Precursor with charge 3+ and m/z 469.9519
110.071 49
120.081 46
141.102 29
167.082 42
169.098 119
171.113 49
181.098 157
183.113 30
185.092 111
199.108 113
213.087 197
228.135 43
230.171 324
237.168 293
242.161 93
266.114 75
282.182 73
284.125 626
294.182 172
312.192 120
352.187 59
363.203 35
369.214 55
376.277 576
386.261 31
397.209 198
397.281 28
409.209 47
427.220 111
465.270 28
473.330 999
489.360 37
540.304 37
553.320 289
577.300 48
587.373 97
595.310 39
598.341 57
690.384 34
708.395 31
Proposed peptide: DPALPTLLNPK[TMT6plex], probability 99%
Modifications: a TMT 6/10/11-plex tag on K11
Calculated mass: 1406.8336 Da
Mass error: +0.2 ppm
Explained intensity: 82%
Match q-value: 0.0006
Observed mass: 1406.834 Da
Residues the ladder does not order: D1-P2, P5-T6
Explained peaks:
ion	m/z
int. PA-CO	141.10
int. PA	169.10
int. PT-CO	171.11
int. PT-H2O	181.10
a2	185.09
int. PT	199.11
b2	213.09
int. LN	228.14
cleaved tag	230.17
y2^2+	237.17
b3-H2O	266.11
int. PAL	282.18
b3	284.13
int. LPT-H2O	294.18
int. LPT	312.19
a4	369.21
y1	376.28
b4	397.21
y2	473.33
b6-H2O	577.30
y3	587.37
b6	595.31
b7-H2O	690.38
b7	708.40

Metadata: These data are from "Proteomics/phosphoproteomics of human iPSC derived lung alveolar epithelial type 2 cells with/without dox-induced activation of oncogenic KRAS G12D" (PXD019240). Sample from Homo sapiens. The sample: strain: iPSC line with NKX2-1 GFP and SFTPC tdTomato reporters; material: iPSC-derived alveolar epithelial type 2 cells; genotype: doxycycline-inducible KRAS G12D in AAVS1; extract: whole proteome; tmt mix: doxycycline vs vehicle. Digest: trypsin. MS/MS acquired on Q Exactive HF-X. Note that fragments of known charge are reported as if singly charged.